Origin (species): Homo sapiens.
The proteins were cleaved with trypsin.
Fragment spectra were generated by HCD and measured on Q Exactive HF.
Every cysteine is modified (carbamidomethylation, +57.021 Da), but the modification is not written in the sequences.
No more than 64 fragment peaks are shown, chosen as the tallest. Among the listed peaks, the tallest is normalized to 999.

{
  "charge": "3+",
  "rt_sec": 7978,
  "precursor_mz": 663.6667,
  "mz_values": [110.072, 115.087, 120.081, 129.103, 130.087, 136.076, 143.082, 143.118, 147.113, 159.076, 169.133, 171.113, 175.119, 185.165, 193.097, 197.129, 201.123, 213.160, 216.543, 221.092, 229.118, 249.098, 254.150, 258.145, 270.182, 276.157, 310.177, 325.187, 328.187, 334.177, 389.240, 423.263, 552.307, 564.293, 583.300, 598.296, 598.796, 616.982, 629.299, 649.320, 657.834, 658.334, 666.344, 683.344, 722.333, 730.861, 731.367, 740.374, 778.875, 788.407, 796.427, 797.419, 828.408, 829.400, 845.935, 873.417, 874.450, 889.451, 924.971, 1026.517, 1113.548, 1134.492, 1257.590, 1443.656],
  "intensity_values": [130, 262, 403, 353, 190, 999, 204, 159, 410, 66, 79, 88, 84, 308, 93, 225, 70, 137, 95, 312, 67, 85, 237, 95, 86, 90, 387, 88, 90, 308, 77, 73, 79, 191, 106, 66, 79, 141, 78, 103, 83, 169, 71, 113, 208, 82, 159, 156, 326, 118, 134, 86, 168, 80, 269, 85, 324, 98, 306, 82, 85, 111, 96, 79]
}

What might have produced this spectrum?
{"YGIVLDAGSSHTSMFIYK": "99%"}

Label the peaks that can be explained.
immonium H (110.072); immonium F (120.081); y1-H2O (129.103); y1-NH3 (130.087); immonium Y (136.076); internal GI-CO (143.118); y1 (147.113); internal GI (171.113); internal IV-CO (185.165); a2 (193.097); internal LD-CO (201.123); internal IV (213.160); b2 (221.092); internal LD (229.118); internal GIV (270.182); y2 (310.177); internal VLD (328.187); b3 (334.177); y3 (423.263); y11^2+ (629.299); y13^2+ (722.333); y14^2+ (778.875); y6 (788.407); y15^2+ (828.408); y7 (889.451); y8 (1026.517); y9 (1113.548); y11 (1257.590); y13 (1443.656)